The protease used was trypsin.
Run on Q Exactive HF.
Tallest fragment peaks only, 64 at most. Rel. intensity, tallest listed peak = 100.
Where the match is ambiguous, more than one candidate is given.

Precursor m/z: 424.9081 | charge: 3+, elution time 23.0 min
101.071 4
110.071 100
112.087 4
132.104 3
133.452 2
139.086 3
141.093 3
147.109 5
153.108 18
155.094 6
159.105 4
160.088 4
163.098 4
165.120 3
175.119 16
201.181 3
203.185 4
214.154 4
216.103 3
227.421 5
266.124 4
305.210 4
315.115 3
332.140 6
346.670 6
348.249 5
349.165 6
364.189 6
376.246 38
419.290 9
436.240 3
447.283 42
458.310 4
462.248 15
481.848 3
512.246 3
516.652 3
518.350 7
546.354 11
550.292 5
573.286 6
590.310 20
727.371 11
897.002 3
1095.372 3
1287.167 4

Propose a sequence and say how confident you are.
(itraq8)-AAVHQLC(pam)R
Probability: 90%

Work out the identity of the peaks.
101.071: imm Q
110.071: imm H
112.087: imm R-NH3
175.119: y1
266.124: int HQ
332.140: y2-NH3
348.249: a1
349.165: y2
364.189: y5++
376.246: b1
419.290: a2
447.283: b2
462.248: y3
546.354: b3
573.286: y4-NH3
590.310: y4
727.371: y5

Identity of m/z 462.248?
m/z 462.248, ion y3, the last 3 residues (LCR), charge 1+.

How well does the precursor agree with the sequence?
The calculated m/z equals 424.9098; accordingly, the error equals -4.0 ppm.

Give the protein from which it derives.
Dihydropteridine reductase (QDPR, A0A452E3X0), residues 153 to 160.

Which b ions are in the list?
b1, b2 and b3.